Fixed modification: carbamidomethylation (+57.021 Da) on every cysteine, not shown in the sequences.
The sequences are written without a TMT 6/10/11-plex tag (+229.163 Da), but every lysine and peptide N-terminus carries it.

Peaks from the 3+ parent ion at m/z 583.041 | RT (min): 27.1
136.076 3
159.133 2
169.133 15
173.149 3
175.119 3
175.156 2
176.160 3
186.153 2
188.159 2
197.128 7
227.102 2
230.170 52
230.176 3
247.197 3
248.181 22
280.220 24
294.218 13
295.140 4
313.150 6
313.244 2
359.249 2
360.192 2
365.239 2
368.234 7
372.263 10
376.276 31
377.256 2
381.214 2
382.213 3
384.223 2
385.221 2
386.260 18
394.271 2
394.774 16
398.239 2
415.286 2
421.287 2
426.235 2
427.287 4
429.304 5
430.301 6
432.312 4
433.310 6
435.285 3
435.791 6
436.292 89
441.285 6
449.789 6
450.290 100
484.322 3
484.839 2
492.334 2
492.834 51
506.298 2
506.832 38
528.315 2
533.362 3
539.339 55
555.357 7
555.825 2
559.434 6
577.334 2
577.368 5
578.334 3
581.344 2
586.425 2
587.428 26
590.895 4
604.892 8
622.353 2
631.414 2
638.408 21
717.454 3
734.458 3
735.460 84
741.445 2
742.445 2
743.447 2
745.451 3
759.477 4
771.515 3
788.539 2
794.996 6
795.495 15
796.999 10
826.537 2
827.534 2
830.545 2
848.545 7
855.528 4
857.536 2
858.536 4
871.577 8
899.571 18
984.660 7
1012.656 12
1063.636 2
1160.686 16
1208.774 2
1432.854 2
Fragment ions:
136.076	imm. Y
169.133	PV-CO internal
197.128	PV internal
230.170	cleaved tag
294.218	b1++
295.140	PSQ-H2O internal
313.150	PSQ internal
359.249	y1-NH3
360.192	PVY internal
368.234	y4++
376.276	y1
377.256	b3-H2O++
386.260	b3++
426.235	PSQL internal
441.285	b4-H2O++
450.290	b4++
506.832	b5++
539.339	y2
555.357	b6++
559.434	a1
577.368	precursor-NH3+++
587.428	b1
604.892	b7++
622.353	PSQLPV internal
638.408	y3
717.454	y4-H2O
735.460	y4
771.515	b3
848.545	y5
871.577	a4
899.571	b4
984.660	a5
1012.656	b5
1063.636	y7
1160.686	y8
1208.774	b7
Top candidate: KPSQLPVYK
Confidence: 0.99
Modified residues: only the fixed ones | Molecular formula: C74[13C]12H142N15[15N]3O19 | Calculated mass: 1746.1012 Da | Intensity explained: 60% | Cleavages seen: 8 of 8 | Taxon: Rattus norvegicus | Measured neutral mass: 1746.101 Da | Order not shown by the fragments: none

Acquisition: The biological source of the sample is Rattus norvegicus. Sample details: material: whole brain. Digested with trypsin. For these measurements the instrument was Orbitrap Fusion and fragmentation was done by HCD.